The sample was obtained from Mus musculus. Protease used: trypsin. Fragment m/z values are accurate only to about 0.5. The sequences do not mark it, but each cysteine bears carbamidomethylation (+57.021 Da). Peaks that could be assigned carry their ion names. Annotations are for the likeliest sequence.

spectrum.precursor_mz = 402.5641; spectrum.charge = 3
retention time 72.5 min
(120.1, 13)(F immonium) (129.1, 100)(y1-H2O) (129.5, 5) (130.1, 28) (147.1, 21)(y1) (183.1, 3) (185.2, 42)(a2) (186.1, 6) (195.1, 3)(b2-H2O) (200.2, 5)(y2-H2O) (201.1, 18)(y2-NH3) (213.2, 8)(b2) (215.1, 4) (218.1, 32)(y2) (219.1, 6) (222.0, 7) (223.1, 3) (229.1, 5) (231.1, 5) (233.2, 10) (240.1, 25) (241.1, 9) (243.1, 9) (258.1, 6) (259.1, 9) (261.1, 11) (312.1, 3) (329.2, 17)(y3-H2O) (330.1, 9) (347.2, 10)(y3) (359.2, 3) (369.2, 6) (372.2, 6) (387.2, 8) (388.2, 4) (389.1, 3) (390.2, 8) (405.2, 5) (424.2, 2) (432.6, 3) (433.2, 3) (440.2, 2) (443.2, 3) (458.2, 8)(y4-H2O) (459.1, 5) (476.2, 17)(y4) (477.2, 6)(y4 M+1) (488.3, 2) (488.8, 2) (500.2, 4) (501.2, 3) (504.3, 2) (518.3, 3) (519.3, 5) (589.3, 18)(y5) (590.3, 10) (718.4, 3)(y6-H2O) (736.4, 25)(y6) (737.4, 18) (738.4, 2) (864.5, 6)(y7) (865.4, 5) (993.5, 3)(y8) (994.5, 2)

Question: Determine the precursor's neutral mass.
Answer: Evaluating 3 × (m/z − 1.00728) gives 1204.670 Da.

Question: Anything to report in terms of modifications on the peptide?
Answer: No reportable modification.

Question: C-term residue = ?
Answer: That is lysine (K).

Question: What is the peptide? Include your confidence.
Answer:
  LVEKFLEEAK (very strong)

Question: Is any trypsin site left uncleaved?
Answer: The sequence shows 1: after K4.

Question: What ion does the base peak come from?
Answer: For m/z 129.1, the assignment is y1-H2O: the last residue (K), charge 1+ after loss of water.